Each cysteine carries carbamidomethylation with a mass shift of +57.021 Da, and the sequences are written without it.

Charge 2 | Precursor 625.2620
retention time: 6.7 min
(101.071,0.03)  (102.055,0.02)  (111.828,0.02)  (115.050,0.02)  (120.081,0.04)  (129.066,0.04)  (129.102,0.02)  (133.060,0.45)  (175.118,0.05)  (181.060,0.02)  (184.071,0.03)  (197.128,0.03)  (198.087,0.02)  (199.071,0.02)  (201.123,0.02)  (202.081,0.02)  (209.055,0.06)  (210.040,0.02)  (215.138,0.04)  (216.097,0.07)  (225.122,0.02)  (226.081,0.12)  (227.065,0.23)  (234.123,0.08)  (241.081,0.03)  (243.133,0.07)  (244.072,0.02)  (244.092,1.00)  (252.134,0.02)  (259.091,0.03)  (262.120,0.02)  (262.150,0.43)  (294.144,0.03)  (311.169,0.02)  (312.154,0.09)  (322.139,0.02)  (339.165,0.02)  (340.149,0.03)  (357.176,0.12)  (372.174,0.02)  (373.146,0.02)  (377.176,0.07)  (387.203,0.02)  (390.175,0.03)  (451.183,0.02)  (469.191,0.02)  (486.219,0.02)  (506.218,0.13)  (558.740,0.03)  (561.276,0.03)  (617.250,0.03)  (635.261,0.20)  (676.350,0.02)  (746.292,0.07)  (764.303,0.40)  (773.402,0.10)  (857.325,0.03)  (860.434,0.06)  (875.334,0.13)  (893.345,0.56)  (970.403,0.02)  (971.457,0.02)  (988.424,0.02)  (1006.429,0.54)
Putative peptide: DQLEEEEDSR
Match confidence: 99%
Precursor error: -0.9 ppm
Cleavages seen: 8 of 9
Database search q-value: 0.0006
Measured neutral mass: 1248.509 Da
Order not shown by the fragments: D1-Q2
Annotated peaks: 101.071 immonium Q | 102.055 immonium E | 175.118 y1 | 215.138 internal LE-CO | 216.097 a2 | 225.122 internal LE-H2O | 226.081 b2-H2O | 227.065 b2-NH3 | 241.081 internal EE-H2O | 243.133 internal LE | 244.092 b2 | 259.091 internal EE | 262.150 y2 | 339.165 b3-H2O | 340.149 b3-NH3 | 357.176 b3 | 372.174 internal LEE | 377.176 y3 | 469.191 b4-NH3 | 486.219 b4 | 506.218 y4 | 558.740 y9-H2O++ | 617.250 y5-H2O | 635.261 y5 | 746.292 y6-H2O | 764.303 y6 | 875.334 y7-H2O | 893.345 y7 | 988.424 y8-H2O | 1006.429 y8

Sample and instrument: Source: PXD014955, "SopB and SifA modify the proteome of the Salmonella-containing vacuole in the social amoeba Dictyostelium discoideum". Organisms in this study: Dictyostelium discoideum and Salmonella enterica subsp. enterica serovar Typhimurium str. 14028S. Recorded for this sample: fraction: gel slice 2. The protein sample was treated with trypsin for digestion. The measurements used Q Exactive as the mass spectrometer and HCD for fragmentation.